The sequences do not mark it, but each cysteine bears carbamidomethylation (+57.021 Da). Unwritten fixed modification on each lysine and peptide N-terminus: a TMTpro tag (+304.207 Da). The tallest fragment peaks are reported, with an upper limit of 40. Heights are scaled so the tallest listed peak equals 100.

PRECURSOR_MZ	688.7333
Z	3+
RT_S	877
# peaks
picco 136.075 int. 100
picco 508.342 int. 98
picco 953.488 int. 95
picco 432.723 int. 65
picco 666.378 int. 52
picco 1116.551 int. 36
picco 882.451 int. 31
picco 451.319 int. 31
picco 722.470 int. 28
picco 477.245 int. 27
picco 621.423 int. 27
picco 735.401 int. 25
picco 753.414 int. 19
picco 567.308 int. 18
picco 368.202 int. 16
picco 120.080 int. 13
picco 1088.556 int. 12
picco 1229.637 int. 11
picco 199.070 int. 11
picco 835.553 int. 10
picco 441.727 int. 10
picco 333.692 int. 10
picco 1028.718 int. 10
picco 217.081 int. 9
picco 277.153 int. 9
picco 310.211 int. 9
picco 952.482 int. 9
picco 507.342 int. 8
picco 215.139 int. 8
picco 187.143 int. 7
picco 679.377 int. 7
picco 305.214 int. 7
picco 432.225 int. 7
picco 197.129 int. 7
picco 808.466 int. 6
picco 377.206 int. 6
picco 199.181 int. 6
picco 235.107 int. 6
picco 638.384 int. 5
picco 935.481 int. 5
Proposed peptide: DFVSEAYLITLGK, probability 55%; alternatively DFVSEAYLLTLGK, probability 40%
The I/L forms fit the peaks equally well.
Ions assigned (first sequence): 120.08 [F immonium] | 136.08 [Y immonium] | 187.14 [int IT-CO] | 197.13 [int IT-H2O] | 199.07 [int SE-H2O] | 215.14 [int IT] | 217.08 [int SE] | 235.11 [int AY] | 277.15 [int YL] | 305.21 [whole tag] | 451.32 [y_1] | 508.34 [y_2] | 567.31 [b_2] | 621.42 [y_3] | 638.38 [a_3] | 666.38 [b_3] | 722.47 [y_4] | 735.40 [b_4-H2O] | 753.41 [b_4] | 835.55 [y_5] | 882.45 [b_5] | 935.48 [b_6-H2O] | 953.49 [b_6] | 1088.56 [a_7] | 1116.55 [b_7] | 1229.64 [b_8]

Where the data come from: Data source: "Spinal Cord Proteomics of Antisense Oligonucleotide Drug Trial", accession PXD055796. This sample is of Homo sapiens origin. Digestion was done with trypsin. Peptides were fragmented with HCD and the spectra were recorded on Orbitrap Astral.